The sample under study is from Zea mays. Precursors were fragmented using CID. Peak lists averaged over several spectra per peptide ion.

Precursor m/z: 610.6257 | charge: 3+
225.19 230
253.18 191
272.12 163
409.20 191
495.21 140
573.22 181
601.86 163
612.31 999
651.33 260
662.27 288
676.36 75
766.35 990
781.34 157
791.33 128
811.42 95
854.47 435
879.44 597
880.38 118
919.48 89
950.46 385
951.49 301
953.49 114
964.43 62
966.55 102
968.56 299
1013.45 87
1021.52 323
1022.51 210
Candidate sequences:
1. AEASTAMFAALDELFDK [firm]
PTMs: none
Formula: C81H124N18O28S
Calculated mass: 1828.8553 Da
Explained intensity: 50%
Cleavages seen: 8 of 16
What each peak is:
- 272.12: b(3)
- 409.20: y(3)
- 651.33: y(5)
- 662.27: b(7)
- 766.35: y(6)
- 791.33: b(8)-18
- 879.44: y(7)
- 880.38: b(9)
- 950.46: y(8)
- 1021.52: y(9)
- 1022.51: y(9) M+1